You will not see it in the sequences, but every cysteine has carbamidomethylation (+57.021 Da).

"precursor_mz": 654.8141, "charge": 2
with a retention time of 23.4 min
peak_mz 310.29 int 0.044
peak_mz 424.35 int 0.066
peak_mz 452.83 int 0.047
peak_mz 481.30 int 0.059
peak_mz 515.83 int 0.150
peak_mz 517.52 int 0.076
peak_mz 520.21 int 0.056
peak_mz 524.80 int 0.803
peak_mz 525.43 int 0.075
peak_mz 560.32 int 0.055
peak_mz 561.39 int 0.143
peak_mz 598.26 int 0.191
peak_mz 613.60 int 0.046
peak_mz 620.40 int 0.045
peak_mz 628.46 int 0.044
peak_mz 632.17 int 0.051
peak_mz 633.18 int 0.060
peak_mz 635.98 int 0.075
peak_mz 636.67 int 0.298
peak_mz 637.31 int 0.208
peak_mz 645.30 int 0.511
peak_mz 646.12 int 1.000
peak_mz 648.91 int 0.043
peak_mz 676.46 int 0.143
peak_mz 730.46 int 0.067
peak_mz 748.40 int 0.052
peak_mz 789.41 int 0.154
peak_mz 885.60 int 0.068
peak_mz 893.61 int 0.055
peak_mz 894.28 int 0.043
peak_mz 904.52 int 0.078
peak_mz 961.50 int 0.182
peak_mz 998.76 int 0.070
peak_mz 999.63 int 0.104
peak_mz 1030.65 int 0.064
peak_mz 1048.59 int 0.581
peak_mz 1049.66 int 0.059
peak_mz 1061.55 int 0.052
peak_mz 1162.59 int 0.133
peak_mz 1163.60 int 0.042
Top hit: LFSGDIDHNYK (high, 99%)
Modifications: none | Chemical formula: C59H85N15O19 | Calculated monoisotopic mass: 1307.6146 Da | Error: -0.7 ppm | Order taken from the database: none
Fragment ions: parent-H2O^2 = 646.12; y9^2 = 524.80; y9 = 1048.59; y10^2 = 598.26; y8 = 961.50; y6 = 789.41; y9-H2O^2 = 515.83; y4 = 561.39; y5 = 676.46; b10 = 1162.59; b9 = 999.63; y7 = 904.52; b8 = 885.60; b7-H2O = 730.46; y3 = 424.35; y9-H2O = 1030.65; y9 isotope = 1049.66; y8^2 = 481.30; b5 = 520.21; b7 = 748.40; y7^2 = 452.83; y2 = 310.29; b10 isotope = 1163.60

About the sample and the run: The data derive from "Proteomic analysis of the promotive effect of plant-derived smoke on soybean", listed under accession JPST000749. Sample details: organism: Glycine max (soybean). Digested with trypsin. Tandem mass spectra were obtained on LTQ Orbitrap. MS2 resolution: low (0.5 m/z tolerance).